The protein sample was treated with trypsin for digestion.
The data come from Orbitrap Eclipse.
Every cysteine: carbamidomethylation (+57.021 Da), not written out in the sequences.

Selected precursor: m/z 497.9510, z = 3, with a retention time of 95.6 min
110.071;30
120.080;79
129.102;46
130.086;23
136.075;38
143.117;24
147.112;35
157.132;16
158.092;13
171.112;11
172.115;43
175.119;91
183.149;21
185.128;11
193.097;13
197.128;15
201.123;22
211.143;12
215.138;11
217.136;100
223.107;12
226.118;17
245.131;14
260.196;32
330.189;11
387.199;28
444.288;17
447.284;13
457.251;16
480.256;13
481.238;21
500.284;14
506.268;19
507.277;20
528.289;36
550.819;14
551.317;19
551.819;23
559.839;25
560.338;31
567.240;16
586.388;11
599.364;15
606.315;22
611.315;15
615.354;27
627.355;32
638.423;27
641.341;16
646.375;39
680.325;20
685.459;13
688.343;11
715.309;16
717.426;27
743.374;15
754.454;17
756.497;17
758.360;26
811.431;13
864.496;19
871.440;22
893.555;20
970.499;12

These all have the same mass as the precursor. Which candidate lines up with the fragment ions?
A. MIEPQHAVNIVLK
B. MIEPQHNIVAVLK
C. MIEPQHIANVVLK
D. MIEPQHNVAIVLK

A, namely MIEPQHAVNIVLK. Ion matches (b and y): 9 for A, 7 for B, 7 for C and 7 for D.

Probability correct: 0.99
Peak identities:
mz,ion
147.112,y1
260.196,y2
586.388,y5
685.459,y6
756.497,y7
893.555,y8
447.284,y8++
559.839,y10++
245.131,b2
129.102,y1-H2O
130.086,y1-NH3
615.354,y11-H2O++
217.136,a2
110.071,imm H
560.338,y10++ isotope